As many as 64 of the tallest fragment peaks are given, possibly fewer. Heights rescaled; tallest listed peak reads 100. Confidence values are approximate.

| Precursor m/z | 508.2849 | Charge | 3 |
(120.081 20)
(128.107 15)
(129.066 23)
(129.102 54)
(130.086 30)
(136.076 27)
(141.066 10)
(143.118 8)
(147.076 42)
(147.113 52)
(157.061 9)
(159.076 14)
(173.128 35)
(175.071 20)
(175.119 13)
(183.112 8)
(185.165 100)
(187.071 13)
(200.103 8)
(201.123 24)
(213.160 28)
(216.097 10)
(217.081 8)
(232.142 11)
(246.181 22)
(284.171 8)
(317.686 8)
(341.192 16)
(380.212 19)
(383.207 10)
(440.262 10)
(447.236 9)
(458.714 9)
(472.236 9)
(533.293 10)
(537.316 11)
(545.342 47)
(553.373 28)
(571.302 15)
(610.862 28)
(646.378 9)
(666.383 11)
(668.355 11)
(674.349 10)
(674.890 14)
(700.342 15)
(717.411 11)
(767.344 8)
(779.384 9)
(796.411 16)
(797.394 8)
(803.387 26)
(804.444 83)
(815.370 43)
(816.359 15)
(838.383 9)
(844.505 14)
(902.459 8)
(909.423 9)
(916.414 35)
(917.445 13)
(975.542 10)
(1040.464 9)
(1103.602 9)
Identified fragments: 147.113 = y1 +K, 246.181 = y2 +V, 553.373 = y5 +PPL, 545.342 = y10^2, 610.862 = y11^2 +M, 674.890 = y12^2 +Q, 175.071 = b2 +SS, 129.102 = y1-18, 130.086 = y1-17, 666.383 = y12-17^2, 157.061 = b2-18, 767.344 = b7-17, 147.076 = a2, 341.192 = int(RPS), 440.262 = int(RPSV), 537.316 = int(PRPSV)
Candidate: SSQMPRPSVPPLVK (prob. 0.90)
Formula: C67H115N19O19S
Calculated mass: 1521.8337 Da
Explained intensity: 32%
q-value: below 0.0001
Source protein: Nucleoporin NDC1 (NDC1, Q9BTX1)
Protein's organism: Homo sapiens
Measured neutral mass: 1521.833 Da
Stretches of unproven order: P5-V9, P10-L12
Probably mixed in: VISALAEVSK/2 at m/z 508.80, with 213.160 = b2, 533.293 = y5, 646.378 = y6, 717.411 = y7, 804.444 = y8

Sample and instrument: Sample species: Homo sapiens. Nuclear extracts (5 mg) immunoprecipitated with mNeonGreen-Trap magnetic agarose beads, on-bead trypsin/LysC digestion, C18 StageTip desalting; label-free nanoLC-MS/MS on Orbitrap Exploris 480. Recorded for this sample: strain: HEK-293T; material: nuclear extract; extract: mNeonGreen-Trap immunoprecipitation. Protein cleavage by trypsin. Fragmentation by HCD; spectra measured on Orbitrap Exploris 480.